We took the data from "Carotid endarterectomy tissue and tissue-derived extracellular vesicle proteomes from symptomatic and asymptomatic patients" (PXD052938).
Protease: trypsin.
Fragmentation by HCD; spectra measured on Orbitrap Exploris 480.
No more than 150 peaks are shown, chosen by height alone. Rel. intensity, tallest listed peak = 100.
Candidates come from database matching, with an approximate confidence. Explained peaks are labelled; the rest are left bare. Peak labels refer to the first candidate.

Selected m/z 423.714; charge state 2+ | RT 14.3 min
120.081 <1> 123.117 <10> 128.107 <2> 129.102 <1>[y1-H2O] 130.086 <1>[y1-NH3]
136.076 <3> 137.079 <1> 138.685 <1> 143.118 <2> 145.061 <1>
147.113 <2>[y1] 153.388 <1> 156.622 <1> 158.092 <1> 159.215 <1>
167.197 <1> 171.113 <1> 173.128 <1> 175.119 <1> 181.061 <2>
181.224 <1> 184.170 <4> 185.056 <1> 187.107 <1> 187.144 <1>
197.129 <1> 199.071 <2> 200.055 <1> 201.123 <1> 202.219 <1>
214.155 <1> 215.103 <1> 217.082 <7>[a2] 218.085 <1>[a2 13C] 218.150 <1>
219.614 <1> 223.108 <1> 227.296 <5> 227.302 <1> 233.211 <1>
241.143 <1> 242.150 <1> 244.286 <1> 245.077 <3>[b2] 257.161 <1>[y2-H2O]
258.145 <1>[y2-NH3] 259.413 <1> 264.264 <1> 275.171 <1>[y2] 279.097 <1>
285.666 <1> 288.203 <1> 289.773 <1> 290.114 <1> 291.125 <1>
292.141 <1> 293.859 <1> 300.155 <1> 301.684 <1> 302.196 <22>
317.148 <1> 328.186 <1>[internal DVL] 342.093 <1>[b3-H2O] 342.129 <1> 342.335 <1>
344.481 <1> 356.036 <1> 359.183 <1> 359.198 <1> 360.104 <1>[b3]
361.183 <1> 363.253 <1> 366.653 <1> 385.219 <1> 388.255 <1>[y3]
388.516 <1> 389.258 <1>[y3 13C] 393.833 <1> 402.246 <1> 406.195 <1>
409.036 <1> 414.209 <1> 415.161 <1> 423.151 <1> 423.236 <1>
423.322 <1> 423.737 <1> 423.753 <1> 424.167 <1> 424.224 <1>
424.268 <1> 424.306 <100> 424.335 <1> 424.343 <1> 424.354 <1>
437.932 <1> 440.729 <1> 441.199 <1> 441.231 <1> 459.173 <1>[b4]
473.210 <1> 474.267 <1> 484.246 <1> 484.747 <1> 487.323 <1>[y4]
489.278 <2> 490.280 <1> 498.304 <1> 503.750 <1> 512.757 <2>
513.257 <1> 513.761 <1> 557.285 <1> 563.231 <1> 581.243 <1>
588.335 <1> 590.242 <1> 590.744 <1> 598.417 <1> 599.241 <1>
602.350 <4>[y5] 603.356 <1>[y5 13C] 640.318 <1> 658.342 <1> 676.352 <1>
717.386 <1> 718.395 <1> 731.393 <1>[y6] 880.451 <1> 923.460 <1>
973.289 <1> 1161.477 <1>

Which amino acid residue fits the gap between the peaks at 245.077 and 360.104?
gap=115.027; residue=aspartate (D); residue mass=115.027

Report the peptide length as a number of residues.
Length: 7 residues.

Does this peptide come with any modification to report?
No modifications to list.

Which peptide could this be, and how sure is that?
1. DEDVLQK 99%